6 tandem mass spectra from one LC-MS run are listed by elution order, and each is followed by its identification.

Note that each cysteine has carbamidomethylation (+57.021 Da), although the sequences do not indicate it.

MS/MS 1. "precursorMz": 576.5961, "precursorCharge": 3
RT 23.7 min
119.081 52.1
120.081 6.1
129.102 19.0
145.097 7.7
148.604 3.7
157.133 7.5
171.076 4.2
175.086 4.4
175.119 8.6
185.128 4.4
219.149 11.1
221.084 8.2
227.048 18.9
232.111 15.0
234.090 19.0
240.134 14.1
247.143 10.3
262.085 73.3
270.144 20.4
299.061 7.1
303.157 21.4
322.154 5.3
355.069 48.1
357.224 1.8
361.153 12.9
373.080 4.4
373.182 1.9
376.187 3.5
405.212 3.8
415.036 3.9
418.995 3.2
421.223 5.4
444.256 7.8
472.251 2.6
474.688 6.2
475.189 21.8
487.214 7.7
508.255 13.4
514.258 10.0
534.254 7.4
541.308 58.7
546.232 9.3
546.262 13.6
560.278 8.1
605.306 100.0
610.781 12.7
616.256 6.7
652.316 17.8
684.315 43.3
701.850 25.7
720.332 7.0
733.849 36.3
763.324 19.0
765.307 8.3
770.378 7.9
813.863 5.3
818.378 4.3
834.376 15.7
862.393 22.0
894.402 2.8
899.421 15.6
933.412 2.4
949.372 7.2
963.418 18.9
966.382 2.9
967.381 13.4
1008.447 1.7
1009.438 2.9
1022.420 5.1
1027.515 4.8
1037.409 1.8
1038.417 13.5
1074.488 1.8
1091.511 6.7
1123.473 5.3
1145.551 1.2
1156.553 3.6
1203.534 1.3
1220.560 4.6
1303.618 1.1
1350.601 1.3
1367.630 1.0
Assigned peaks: 605.306 is y5+; 262.085 is b2+; 541.308 is y5-CH4SO+; 684.315 is y11++; 733.849 is y12++; 701.850 is y12-CH4SO++; 303.157 is y5++; 234.090 is a2+; 963.418 is y8+; 652.316 is y11-CH4SO++; 834.376 is y7+; 899.421 is y8-CH4SO+; 546.262 is y9++; 508.255 is y4+; 361.153 is b3+; 610.781 is y10++; 219.149 is internal VF-CO; 247.143 is internal VF; 514.258 is y9-CH4SO++; 175.119 is y1+; 770.378 is y7-CH4SO+; 444.256 is y4-CH4SO+; 487.214 is internal KEND; 534.254 is internal FEKE; 720.332 is y6+; 1091.511 is y9+; 120.081 is imm(F); 421.223 is y3+; 322.154 is y2+; 813.863 is y13++; 1123.473 is b9+; 1027.515 is y9-CH4SO+; 1220.560 is y10+; 405.212 is internal FEK; 1156.553 is y10-CH4SO+; 376.187 is internal VFE; 894.402 is b7+; 1074.488 is y9-NH3+; 357.224 is y3-CH4SO+; 1008.447 is b8+; 1203.534 is y10-NH3+; 1350.601 is y11-NH3+; 1303.618 is y11-CH4SO+; 1367.630 is y11+
Best match: TCVFEKENDPSVM[+15.9949]R
Probability correct: 99%
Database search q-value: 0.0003
Species: Homo sapiens

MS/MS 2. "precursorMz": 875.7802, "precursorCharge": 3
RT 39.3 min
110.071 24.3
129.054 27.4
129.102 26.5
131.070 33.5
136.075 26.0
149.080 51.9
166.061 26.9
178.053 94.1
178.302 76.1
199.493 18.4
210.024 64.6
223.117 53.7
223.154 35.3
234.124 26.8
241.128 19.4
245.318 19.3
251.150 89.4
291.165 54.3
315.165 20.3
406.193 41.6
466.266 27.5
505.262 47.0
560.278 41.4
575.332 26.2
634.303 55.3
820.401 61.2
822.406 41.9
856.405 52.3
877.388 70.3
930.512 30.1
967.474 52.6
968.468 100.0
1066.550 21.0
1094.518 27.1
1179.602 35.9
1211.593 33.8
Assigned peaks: 251.150 is b2+; 820.401 is y8+; 634.303 is y6+; 291.165 is y3+; 967.474 is y9+; 505.262 is y5+; 406.193 is y4+; 223.154 is a2+; 930.512 is b8+; 129.102 is y1-H2O+; 575.332 is b5-H2O+; 110.071 is imm(H); 1066.550 is y10+
Best match: LHDKVHTVVASNNGSVFSVEVDGSK
Probability correct: 90%
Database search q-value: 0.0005
Species: Homo sapiens

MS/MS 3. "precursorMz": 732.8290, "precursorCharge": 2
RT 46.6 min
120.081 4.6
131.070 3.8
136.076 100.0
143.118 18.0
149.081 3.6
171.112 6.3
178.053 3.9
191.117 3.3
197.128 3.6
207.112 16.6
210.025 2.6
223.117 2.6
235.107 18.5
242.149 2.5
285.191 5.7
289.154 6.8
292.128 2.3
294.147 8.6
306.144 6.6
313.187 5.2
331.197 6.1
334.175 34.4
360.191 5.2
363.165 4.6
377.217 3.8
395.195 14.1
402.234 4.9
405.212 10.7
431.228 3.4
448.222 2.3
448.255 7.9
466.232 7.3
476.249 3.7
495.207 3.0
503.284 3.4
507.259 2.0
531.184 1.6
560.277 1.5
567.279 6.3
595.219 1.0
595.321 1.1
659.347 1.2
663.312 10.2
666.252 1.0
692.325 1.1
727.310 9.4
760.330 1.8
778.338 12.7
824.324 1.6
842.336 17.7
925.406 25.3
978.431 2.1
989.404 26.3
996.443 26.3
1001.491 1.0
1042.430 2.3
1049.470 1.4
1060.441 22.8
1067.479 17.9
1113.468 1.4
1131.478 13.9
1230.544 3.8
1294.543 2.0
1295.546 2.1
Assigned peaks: 136.076 is imm(Y); 334.175 is b3+; 989.404 is y8+; 996.443 is y9-CH4SO+; 925.406 is y8-CH4SO+; 1060.441 is y9+; 235.107 is internal YA; 143.118 is a2+; 1067.479 is y10-CH4SO+; 842.336 is y7+; 207.112 is internal YA-CO; 395.195 is y3+; 1131.478 is y10+; 778.338 is y7-CH4SO+; 405.212 is b4+; 663.312 is y6-CH4SO+; 727.310 is y6+; 294.147 is y2+; 448.255 is a5+; 466.232 is y4+; 306.144 is internal YAA; 567.279 is y5+; 171.112 is b2+; 331.197 is y3-CH4SO+; 402.234 is y4-CH4SO+; 120.081 is imm(F); 377.217 is a4+; 1230.544 is y11-CH4SO+; 476.249 is b5+; 503.284 is y5-CH4SO+; 495.207 is y8++; 1042.430 is y9-H2O+; 448.222 is y4-H2O+; 1295.546 is y11+ isotope; 1294.543 is y11+; 824.324 is y7-H2O+; 1113.468 is y10-H2O+
Best match: GLYAAFDCTATM[+15.9949]K
Probability correct: 99%
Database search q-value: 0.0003
Species: Homo sapiens

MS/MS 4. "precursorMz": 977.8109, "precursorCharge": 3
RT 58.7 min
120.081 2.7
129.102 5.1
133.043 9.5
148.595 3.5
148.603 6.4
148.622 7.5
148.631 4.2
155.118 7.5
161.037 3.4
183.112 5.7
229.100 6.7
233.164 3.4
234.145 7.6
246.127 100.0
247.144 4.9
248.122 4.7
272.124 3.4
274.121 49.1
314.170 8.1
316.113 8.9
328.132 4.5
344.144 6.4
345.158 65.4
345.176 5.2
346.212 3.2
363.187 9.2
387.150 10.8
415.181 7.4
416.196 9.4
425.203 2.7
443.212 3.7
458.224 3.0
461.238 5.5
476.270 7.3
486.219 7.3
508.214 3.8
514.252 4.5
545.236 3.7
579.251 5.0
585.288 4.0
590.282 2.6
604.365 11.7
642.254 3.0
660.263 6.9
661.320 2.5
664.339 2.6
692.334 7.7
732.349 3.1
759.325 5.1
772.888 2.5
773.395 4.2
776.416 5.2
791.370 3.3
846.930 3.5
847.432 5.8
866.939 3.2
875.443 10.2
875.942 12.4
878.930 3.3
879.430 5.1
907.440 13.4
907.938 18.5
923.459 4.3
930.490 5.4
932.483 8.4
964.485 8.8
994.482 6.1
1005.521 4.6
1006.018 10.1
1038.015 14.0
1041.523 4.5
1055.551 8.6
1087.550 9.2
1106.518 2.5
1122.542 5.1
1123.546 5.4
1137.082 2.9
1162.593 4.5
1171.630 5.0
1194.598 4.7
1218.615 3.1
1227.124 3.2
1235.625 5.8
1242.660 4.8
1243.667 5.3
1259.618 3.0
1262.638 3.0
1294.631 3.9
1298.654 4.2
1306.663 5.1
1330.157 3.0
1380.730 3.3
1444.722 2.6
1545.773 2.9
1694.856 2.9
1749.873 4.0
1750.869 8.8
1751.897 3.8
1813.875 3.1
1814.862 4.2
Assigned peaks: 246.127 is a2+; 345.158 is b3+; 274.121 is b2+; 907.938 is y17++ isotope; 907.440 is y17++; 875.942 is y17-CH4SO++ isotope; 604.365 is y5+; 387.150 is internal AAED; 875.443 is y17-CH4SO++; 133.043 is a1+; 416.196 is b4+; 363.187 is y3+; 316.113 is internal AED; 314.170 is internal DVV; 234.145 is y2+; 415.181 is internal AEDV; 476.270 is y4+; 660.263 is b6+; 344.144 is internal EDV; 994.482 is y9+; 1235.625 is y11+; 847.432 is y16-CH4SO++ isotope; 461.238 is internal DVVF; 930.490 is y9-CH4SO+; 1123.546 is y10+ isotope; 1243.667 is y12-CH4SO+ isotope; 345.176 is y3-H2O+; 776.416 is y7+; 1122.542 is y10+; 129.102 is y1-H2O+; 879.430 is y16++ isotope; 1306.663 is y12+; 1171.630 is y11-CH4SO+; 247.144 is internal VF; 1242.660 is y12-CH4SO+; 773.395 is y14++ isotope; 1749.873 is y17-CH4SO+; 443.212 is internal EDVV; 545.236 is b5+; 846.930 is y16-CH4SO++; 272.124 is internal AAE; 878.930 is y16++; 346.212 is internal VVF; 1813.875 is y17+; 642.254 is b6-H2O+; 120.081 is imm(F); 772.888 is y14++
Best match: CLAAEDVVFIGPDTHAIQAM[+15.9949]GDKIESK
Probability correct: 99%
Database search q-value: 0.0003
Species: Homo sapiens

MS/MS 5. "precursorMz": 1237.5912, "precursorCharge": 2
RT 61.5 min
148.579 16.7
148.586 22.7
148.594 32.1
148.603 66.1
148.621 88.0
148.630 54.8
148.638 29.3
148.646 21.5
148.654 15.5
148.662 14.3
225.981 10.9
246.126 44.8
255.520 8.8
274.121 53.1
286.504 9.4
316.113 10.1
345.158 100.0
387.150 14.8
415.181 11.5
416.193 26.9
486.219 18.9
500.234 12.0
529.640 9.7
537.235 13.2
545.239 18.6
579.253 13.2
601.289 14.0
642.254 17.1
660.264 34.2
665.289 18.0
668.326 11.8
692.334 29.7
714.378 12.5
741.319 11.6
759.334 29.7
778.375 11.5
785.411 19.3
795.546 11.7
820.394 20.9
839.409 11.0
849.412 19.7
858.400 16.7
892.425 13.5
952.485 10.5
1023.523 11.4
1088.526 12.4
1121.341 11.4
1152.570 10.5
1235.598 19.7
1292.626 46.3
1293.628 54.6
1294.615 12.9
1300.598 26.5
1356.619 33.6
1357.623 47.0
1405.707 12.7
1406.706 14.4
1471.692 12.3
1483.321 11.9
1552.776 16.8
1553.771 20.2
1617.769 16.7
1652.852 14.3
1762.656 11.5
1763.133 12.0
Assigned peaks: 345.158 is b3+; 1293.628 is y13-CH4SO+ isotope; 274.121 is b2+; 1357.623 is y13+ isotope; 1292.626 is y13-CH4SO+; 246.126 is a2+; 660.264 is b6+; 1356.619 is y13+; 759.334 is b7+; 416.193 is b4+; 1553.771 is y15-CH4SO+ isotope; 849.412 is y8+; 1235.598 is y12-CH4SO+; 785.411 is y8-CH4SO+; 545.239 is b5+; 665.289 is y6+; 642.254 is b6-H2O+; 1552.776 is y15-CH4SO+; 858.400 is b8+; 387.150 is internal AAED; 1406.706 is y14-CH4SO+ isotope; 601.289 is y6-CH4SO+; 537.235 is y5+; 1405.707 is y14-CH4SO+; 714.378 is y7-CH4SO+; 741.319 is b7-H2O+; 778.375 is y7+; 415.181 is internal AEDV; 1023.523 is y10-CH4SO+; 316.113 is internal AED
Best match: CLAAEDVVFIGPDTHAIQAM[+15.9949]GDK
Probability correct: 99%
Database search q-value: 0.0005
Species: Homo sapiens

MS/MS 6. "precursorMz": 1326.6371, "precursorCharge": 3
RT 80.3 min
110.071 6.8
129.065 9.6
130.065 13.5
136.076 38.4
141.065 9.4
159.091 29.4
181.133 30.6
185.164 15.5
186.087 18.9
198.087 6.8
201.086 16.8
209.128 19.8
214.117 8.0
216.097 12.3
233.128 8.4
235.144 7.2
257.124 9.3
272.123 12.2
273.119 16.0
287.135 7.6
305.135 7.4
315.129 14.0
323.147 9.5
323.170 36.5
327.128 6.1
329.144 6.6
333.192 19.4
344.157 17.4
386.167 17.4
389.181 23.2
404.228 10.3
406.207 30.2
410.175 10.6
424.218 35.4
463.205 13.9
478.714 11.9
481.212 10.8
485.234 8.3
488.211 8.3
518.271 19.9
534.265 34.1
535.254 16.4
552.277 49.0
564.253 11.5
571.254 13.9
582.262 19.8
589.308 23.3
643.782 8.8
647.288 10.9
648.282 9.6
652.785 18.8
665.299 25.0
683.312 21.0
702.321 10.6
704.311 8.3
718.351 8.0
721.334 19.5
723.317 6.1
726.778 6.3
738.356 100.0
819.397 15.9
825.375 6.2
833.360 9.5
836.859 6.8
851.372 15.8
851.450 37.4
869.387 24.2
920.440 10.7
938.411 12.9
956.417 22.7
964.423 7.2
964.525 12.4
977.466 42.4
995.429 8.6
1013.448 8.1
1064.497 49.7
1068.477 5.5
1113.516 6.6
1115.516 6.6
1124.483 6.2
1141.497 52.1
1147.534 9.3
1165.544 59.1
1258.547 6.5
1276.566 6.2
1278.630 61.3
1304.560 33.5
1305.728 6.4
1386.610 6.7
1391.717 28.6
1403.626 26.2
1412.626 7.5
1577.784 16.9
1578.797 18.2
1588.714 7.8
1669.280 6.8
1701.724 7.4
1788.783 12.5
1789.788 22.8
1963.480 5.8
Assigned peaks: 1278.630 is y12+; 1165.544 is y11+; 1141.497 is b11+; 1064.497 is y10+; 977.466 is y9+; 136.076 is imm(Y); 1304.560 is b12+; 159.091 is imm(W); 1391.717 is y13+; 1403.626 is b13+; 665.299 is b7-H2O+; 869.387 is b8+; 589.308 is y5+; 389.181 is internal TTW; 1789.788 is b18+ isotope; 956.417 is b9+; 683.312 is b7+; 518.271 is y4+; 582.262 is b6+; 333.192 is y2+; 186.087 is b2+; 652.785 is b12++; 1578.797 is y14+ isotope; 386.167 is internal EANA; 344.157 is internal NTQ; 1577.784 is y14+; 201.086 is internal AE; 273.119 is internal SGQ; 819.397 is y7+; 851.372 is b8-H2O+; 315.129 is internal EAN; 571.254 is b11++; 463.205 is b5-H2O+; 938.411 is b9-H2O+; 1788.783 is b18+; 216.097 is internal NT; 272.123 is internal AEA; 478.714 is b9++; 564.253 is b6-H2O+; 481.212 is b5+; 920.440 is y8+; 410.175 is b4+; 702.321 is b13++; 404.228 is y3+; 129.065 is internal GA; 323.147 is b3+; 257.124 is internal ANA; 1147.534 is y11-H2O+; 643.782 is b12-H2O++; 995.429 is b10-H2O+; 1013.448 is b10+; 718.351 is y6+; 214.117 is internal VGG; 1588.714 is b16+; 305.135 is b3-H2O+; 198.087 is internal NT-H2O; 110.071 is imm(H); 1386.610 is b13-NH3+; 329.144 is internal GAEA; 1276.566 is a12+; 1124.483 is b11-NH3+
Best match: NAHSATTWSGQYVGGAEARINTQWLLTSGTTEANAWK
Probability correct: 90%
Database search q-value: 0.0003
Species: Streptomyces avidinii

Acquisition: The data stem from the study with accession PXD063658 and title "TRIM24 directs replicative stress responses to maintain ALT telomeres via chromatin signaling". This one is from Homo sapiens. The study develops BLOCK-ID, a proximity-biotinylation proteomic method to identify proteins at stressed replication forks, and uses BioID of TRIM24 to study its role in ALT telomere maintenance in human cells. Biotinylated proteins are captured on streptavidin beads and identified by LC-MS/MS. Biotin labelling overnight in living cells, lysis, streptavidin bead pull-down, on-bead trypsin digestion, C18 cleanup; nanoLC on 50 cm PepMap C18 over 95 min, Orbitrap Fusion Lumos, data-dependent HCD. Sample conditions: material: cells; extract: streptavidin pull-down of biotinylated proteins. Digest: trypsin. Setup: Orbitrap Fusion Lumos, HCD.